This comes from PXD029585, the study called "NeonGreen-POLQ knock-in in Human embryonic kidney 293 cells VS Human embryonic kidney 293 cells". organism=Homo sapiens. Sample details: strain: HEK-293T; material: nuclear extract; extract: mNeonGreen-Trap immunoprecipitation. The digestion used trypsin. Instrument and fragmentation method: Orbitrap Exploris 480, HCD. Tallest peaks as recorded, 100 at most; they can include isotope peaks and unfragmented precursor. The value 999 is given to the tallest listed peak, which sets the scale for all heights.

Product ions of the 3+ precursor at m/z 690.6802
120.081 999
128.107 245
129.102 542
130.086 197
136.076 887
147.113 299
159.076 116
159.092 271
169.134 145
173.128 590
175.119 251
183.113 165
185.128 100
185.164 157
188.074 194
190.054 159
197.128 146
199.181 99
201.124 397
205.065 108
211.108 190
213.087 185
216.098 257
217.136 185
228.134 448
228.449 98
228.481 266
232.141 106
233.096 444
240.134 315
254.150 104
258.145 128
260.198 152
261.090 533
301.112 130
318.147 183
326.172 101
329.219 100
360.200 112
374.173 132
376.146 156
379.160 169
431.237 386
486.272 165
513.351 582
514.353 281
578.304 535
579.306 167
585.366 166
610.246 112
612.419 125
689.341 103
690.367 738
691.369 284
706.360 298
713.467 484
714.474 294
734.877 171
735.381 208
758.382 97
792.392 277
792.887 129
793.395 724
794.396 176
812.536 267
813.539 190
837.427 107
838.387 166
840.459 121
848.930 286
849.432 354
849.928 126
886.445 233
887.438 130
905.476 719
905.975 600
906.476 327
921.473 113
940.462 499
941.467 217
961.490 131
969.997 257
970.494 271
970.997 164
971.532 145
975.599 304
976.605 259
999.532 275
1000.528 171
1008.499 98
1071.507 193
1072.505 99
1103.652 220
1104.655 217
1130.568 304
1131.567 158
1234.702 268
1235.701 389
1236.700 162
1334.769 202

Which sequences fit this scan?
{"MELLDRQLMFSQFAQGR": "99%"}

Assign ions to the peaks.
120.081 is imm(F); 175.119 is y1; 232.141 is y2; 233.096 is a2; 261.090 is b2; 360.200 is y3; 374.173 is b3; 431.237 is y4; 578.304 is y5; 579.306 is y5+i; 706.360 is y6; 734.877 is y12^2; 735.381 is y12^2+i; 758.382 is b6; 792.392 is y13^2; 792.887 is y13^2+i; 793.395 is y7; 794.396 is y7+i; 848.930 is y14^2; 849.432 is y14^2+i; 849.928 is y14^2+2i; 886.445 is b7; 905.476 is y15^2; 905.975 is y15^2+i; 906.476 is y15^2+2i; 940.462 is y8; 941.467 is y8+i; 961.490 is y16-NH3^2; 969.997 is y16^2; 970.494 is y16^2+i; 970.997 is y16^2+2i; 971.532 is a8; 999.532 is b8; 1000.528 is b8+i; 1071.507 is y9; 1072.505 is y9+i; 1130.568 is b9; 1131.567 is b9+i
Likely interfering peptide: VTGVTNYVMQYVTVPLRK [z=3] - 147.113 is y1; 201.124 is b2; 258.145 is b3; 513.351 is y4; 612.419 is y5; 713.467 is y6; 812.536 is y7; 975.599 is y8; 1103.652 is y9; 1234.702 is y10